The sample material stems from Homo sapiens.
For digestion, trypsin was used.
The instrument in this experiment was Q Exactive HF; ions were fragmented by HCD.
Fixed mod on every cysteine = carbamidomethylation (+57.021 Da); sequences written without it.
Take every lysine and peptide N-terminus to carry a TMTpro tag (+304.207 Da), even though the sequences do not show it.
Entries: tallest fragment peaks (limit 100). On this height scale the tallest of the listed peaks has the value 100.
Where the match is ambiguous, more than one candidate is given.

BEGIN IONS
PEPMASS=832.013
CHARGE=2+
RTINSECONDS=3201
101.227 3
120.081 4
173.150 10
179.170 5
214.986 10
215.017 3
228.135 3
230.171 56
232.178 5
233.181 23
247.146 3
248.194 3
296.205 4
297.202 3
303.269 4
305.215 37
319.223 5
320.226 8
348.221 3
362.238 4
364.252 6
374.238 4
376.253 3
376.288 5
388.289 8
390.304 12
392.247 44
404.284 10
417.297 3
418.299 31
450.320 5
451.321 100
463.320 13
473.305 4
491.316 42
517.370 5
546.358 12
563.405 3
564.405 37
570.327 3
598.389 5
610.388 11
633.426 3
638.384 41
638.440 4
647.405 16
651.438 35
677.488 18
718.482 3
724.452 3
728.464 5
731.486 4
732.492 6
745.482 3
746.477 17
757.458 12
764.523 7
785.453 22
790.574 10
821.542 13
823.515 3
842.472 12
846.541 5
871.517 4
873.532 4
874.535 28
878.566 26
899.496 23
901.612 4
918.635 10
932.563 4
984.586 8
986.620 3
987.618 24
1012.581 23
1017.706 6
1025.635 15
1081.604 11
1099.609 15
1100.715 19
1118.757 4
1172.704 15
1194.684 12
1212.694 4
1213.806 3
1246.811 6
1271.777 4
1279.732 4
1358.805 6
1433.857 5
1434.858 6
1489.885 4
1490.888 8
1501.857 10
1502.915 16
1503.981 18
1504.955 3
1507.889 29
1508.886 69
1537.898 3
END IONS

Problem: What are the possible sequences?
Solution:
  SVFFGGLSIK, 99%

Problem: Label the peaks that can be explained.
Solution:
| m/z | ion |
|---|---|
| 451.32 | y1 |
| 392.25 | b1 |
| 491.32 | b2 |
| 638.38 | b3 |
| 564.41 | y2 |
| 305.22 | tag ion |
| 651.44 | y3 |
| 878.57 | y6 |
| 1012.58 | b7 |
| 899.50 | b6 |
| 785.45 | b4 |
| 1172.70 | y8 |
| 1099.61 | b8 |
| 1025.64 | y7 |
| 821.54 | y5 |
| 463.32 | a2 |
| 757.46 | a4 |
| 842.47 | b5 |
| 1194.68 | b9-H2O |
| 1081.60 | b8-H2O |
| 610.39 | a3 |
| 984.59 | a7 |
| 764.52 | y4 |
| 364.25 | a1 |
| 1212.69 | b9 |
| 120.08 | imm. F |
| 1271.78 | y9 |
| 473.31 | b2-H2O |
| 633.43 | y3-H2O |
| 247.15 | internal-VF |
| 228.14 | internal-GGL |

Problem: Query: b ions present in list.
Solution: b1, b2, b3, b4, b5, b6, b7, b8 and b9.